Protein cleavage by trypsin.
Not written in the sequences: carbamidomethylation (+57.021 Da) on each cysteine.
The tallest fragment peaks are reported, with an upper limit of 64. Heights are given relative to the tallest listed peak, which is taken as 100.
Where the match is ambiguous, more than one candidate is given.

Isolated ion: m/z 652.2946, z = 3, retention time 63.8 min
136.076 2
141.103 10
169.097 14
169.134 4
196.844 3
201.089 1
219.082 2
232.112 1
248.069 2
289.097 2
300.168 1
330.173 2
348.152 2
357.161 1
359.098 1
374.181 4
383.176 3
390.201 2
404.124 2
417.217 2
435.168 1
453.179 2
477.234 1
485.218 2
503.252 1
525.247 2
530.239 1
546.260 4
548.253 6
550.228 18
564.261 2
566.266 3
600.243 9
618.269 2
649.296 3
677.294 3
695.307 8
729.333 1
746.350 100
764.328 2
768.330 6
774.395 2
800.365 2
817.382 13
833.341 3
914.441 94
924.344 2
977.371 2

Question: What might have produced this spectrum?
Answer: MSFSLESCVPAPVCQDK
Estimated confidence: high
Not ruled out: none

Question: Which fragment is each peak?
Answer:
390.201: y3 +QDK
550.228: y4 +C
649.296: y5 +V
746.350: y6 +P
817.382: y7 +A
914.441: y8 +P
219.082: b2 +MS
453.179: b4 +FS
566.266: b5 +L
695.307: b6 +E
729.333: y6-NH3
800.365: y7-NH3
435.168: b4-H2O
548.253: b5-H2O
677.294: b6-H2O
764.328: b7-H2O
141.103: internal PA-CO
169.097: internal PA
248.069: internal SC
289.097: internal CQ
357.161: internal CVP
404.124: internal CQD
477.234: internal FSLE
485.218: internal PVCQ
525.247: internal PAPVC
600.243: internal PVCQD

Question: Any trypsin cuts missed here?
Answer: No missed sites.

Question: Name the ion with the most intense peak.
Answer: m/z: 746.350 | Ion: y6 | Description: the last 6 residues (PVCQDK), charge 1+

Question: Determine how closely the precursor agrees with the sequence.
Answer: The error is -0.8 ppm, given a calculated m/z of 652.2951.